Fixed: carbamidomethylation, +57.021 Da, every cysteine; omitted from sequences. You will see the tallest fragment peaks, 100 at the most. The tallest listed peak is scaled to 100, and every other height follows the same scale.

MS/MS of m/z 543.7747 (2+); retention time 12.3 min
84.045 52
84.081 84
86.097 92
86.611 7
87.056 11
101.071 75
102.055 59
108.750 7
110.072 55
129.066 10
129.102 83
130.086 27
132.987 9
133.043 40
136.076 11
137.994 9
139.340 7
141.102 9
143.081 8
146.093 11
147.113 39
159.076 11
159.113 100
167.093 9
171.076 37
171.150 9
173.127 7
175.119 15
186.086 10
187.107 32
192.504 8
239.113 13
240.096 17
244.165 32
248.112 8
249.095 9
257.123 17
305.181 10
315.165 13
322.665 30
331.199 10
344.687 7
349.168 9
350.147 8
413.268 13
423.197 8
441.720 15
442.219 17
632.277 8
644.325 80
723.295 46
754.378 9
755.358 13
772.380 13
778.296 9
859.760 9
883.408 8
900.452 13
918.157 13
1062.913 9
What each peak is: 147.113 = y1 +K, 244.165 = y2 +P, 331.199 = y3 +S, 644.325 = y6 +PES, 322.665 = y6 2+, 772.380 = y7 +Q, 187.107 = b2 +SV, 315.165 = b3 +Q, 129.102 = y1-H2O, 130.086 = y1-NH3, 754.378 = y7-H2O, 755.358 = y7-NH3, 883.408 = y8-NH3, 441.720 = y8-H2O 2+, 159.113 = a2, 84.045 = immonium E-H2O, 84.081 = immonium K-NH3, 101.071 = immonium Q, 102.055 = immonium E
What it could be:
#1 SVQQPESSPK: near certain
PTMs: none
Theoretical neutral mass: 1085.5353 Da
Mass error: -0.4 ppm
Explained intensity: 55%
Bond coverage: 6 of 9
Protein: Leucine-rich repeat protein (GL50803_00137750, A8B3H2)
Residues: 843-852

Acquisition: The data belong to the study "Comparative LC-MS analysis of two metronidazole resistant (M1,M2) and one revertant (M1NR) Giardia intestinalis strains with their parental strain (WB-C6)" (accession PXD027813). The biological material was derived from Giardia lamblia ATCC 50803. The sample: material: trophozoite cells; medium: TYI-S-33; strain: WB-C6; genotype: parental, metronidazole sensitive. For digestion, trypsin was used. Note that the data were acquired on Q Exactive Plus with HCD fragmentation.